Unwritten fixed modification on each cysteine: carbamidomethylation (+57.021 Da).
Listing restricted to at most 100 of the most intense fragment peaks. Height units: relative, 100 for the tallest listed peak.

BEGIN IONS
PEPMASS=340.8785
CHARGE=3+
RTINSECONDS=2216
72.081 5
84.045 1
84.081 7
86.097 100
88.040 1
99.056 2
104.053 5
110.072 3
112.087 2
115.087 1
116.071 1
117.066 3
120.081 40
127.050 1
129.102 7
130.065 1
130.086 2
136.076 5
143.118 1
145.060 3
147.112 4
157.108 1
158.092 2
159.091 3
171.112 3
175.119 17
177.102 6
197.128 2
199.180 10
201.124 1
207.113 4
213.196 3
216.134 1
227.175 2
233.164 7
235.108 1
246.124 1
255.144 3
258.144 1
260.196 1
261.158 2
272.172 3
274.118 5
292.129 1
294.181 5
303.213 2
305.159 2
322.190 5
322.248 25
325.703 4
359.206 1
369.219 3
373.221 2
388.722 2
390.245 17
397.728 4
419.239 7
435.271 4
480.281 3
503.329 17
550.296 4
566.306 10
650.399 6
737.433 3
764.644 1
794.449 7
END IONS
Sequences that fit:
  LLGSFLSKR (high, 99%)
Mods: none
Share of listed intensity explained: 68%
Bond coverage: 7 of 8
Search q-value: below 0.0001
Measured neutral mass: 1019.614 Da
Fragment matches:
86.097  immonium L/I
120.081  immonium F
503.329  y4
175.119  y1
390.245  y3
199.180  a2
84.081  immonium K-17
794.449  y7
233.164  internal FL-28
650.399  y5
274.118  internal GSF-18
325.703  y5^2+
207.113  internal SF-28
397.728  y7^2+
171.112  internal LG
737.433  y6
369.219  y6^2+
117.066  internal GS-28
145.060  internal GS
227.175  b2
158.092  y1-17
373.221  y3-17
303.213  y2
388.722  y7-18^2+
261.158  internal FL
112.087  immonium R-17
292.129  internal GSF
258.144  internal LGS
143.118  internal LG-28
201.124  internal LS
235.108  internal SF
216.134  internal SK
157.108  y1-18
127.050  internal GS-18

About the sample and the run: Sample origin: Ovis aries. Sample conditions: strain: hair sheep. Protein digestion was performed with trypsin. Data acquired on Q Exactive Plus.